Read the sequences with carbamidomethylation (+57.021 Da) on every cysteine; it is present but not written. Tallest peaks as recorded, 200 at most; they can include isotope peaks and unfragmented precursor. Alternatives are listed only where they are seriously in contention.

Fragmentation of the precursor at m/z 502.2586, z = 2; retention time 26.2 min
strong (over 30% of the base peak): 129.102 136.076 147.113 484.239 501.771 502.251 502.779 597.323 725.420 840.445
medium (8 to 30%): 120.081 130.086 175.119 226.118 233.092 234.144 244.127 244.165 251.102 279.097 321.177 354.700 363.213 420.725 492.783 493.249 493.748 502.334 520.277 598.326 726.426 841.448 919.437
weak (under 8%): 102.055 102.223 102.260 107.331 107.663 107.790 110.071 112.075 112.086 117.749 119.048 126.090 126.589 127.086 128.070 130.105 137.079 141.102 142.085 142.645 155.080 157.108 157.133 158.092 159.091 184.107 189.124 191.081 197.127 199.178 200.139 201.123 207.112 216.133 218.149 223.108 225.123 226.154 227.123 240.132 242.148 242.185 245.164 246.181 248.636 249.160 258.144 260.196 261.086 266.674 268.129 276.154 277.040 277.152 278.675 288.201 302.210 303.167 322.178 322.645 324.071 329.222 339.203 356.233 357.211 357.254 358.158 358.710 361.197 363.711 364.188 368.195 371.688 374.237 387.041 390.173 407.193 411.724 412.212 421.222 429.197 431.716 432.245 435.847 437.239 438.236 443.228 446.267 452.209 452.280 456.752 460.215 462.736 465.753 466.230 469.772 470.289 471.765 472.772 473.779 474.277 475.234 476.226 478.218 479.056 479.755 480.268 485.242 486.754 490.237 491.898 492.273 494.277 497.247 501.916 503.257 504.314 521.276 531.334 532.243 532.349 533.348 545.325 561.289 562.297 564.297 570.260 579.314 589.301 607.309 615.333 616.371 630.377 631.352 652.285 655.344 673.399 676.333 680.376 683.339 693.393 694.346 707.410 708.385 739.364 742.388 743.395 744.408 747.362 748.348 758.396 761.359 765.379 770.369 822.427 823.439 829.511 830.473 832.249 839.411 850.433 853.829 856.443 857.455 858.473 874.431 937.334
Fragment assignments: 147.113 (y1 +K), 234.144 (y2 +S), 321.177 (y3 +S), 484.239 (y4 +Y), 597.323 (y5 +L), 725.420 (y6 +K), 363.213 (y6++), 840.445 (y7 +D), 420.725 (y7++), 279.097 (b2 +YD), 407.193 (b3 +K), 520.277 (b4 +L), 683.339 (b5 +Y), 770.369 (b6 +S), 129.102 (y1-H2O), 130.086 (y1-NH3), 216.133 (y2-H2O), 303.167 (y3-H2O), 466.230 (y4-H2O), 579.314 (y5-H2O), 707.410 (y6-H2O), 708.385 (y6-NH3), 354.700 (y6-NH3++), 822.427 (y7-H2O), 411.724 (y7-H2O++), 412.212 (y7-NH3++), 261.086 (b2-H2O), 251.102 (a2), 655.344 (a5), 493.249 (precursor-H2O++), 242.185 (int KL), 244.127 (int DK), 249.160 (int LY-CO), 277.152 (int LY), 357.211 (int DKL), 364.188 (int LYS), 136.076 (imm(Y)), 130.105 (y1-H2O iso1), 137.079 (imm(Y) iso1), 322.178 (y3 iso1), 363.711 (y6++ iso1), 485.242 (y4 iso1), 493.748 (precursor-H2O++ iso1), 521.276 (b4 iso1), 598.326 (y5 iso1), 726.426 (y6 iso1), 841.448 (y7 iso1)
Proposed peptide: YDKLYSSK
Reliability: 99%
Monoisotopic mass: 1002.5022 Da
Precursor mass error: +0.4 ppm
Explained intensity: 52%
Observed mass: 1002.503 Da
Stretches of unproven order: none

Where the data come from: How were the ions fragmented? By HCD. Source: synthetic peptides.